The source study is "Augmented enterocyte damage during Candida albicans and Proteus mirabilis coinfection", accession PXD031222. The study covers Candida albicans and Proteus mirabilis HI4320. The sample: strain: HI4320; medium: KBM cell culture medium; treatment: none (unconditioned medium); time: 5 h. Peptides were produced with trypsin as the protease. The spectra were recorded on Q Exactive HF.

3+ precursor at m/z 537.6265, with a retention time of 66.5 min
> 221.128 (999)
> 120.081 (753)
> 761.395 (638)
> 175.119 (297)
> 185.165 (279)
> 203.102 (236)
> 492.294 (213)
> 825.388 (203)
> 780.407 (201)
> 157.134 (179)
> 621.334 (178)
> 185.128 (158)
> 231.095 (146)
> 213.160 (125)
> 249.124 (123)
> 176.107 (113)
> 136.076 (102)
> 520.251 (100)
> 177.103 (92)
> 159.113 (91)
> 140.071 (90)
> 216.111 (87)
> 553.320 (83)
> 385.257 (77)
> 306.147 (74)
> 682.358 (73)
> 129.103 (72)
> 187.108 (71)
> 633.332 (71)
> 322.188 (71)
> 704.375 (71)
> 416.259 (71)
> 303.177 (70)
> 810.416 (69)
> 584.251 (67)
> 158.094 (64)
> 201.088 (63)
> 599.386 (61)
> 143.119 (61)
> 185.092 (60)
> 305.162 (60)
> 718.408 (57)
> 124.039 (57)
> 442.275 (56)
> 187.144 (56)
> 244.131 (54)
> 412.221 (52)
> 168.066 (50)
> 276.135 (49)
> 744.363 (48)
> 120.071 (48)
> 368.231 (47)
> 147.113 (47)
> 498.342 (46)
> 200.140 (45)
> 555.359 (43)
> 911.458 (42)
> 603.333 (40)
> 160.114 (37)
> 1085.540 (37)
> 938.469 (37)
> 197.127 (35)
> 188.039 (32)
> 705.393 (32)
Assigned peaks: 120.081 -> Imm-F, 175.119 -> y1, 185.165 -> a2, 213.160 -> b2, 553.320 -> y4, 682.358 -> y5, 416.259 -> y3, 303.177 -> y2, 810.416 -> y6, 158.094 -> y1-NH3, 1085.540 -> y8, 938.469 -> y7
Likeliest peptide: VLLAEFQQEHLQR
Estimated confidence: 0.99
Modified residues: none
Formula: C72H115N21O21
Intensity explained: 25%
Order not fixed by the main ion series: V1-L2, L3-E5